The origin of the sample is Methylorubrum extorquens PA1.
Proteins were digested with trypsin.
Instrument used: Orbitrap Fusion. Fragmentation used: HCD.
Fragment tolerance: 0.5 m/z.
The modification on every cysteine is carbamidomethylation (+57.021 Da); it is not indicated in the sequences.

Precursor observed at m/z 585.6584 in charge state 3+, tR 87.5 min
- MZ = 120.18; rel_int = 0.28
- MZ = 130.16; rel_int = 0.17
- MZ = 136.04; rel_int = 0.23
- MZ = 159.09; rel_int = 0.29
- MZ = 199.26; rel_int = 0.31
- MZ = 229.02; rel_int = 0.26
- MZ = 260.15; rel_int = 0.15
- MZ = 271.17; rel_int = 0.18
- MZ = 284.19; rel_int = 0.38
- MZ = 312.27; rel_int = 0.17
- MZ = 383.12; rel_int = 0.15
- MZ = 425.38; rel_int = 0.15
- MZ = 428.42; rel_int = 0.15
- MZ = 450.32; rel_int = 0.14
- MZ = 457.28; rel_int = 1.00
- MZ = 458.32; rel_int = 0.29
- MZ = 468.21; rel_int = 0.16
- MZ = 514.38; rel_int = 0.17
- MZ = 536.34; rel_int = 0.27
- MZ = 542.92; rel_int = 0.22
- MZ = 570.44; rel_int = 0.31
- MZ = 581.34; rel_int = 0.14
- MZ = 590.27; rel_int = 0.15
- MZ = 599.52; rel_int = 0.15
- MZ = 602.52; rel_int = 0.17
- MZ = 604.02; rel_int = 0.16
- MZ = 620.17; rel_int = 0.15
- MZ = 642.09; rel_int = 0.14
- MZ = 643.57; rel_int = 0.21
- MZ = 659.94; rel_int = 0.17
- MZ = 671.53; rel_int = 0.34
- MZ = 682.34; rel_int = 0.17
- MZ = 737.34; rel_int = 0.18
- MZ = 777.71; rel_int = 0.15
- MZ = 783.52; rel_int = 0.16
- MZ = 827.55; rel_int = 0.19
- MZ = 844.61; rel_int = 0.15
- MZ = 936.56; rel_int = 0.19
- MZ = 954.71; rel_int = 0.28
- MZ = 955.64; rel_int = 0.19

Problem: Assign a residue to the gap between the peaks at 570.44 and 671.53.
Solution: That is a gap of 101.09, so it matches threonine (T) (residue mass 101.05).

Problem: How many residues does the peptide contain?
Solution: The peptide is 15 residues long.

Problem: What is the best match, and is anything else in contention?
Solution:
- VVIWTTTPWTLPANR, probability 0.99

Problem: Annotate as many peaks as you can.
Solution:
- 159.09: immonium W
- 199.26: b2+
- 271.17: y2-H2O+
- 284.19: a3+
- 312.27: b3+
- 457.28: y4+
- 458.32: y4+ M+1
- 542.92: b9++
- 570.44: y5+
- 581.34: b5-H2O+
- 599.52: b5+
- 671.53: y6+
- 783.52: b7-H2O+
- 954.71: y8+
- 955.64: y8+ M+1

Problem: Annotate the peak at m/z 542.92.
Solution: m/z 542.92 is labelled b9++, which refers to the first 9 residues (VVIWTTTPW), charge 2+.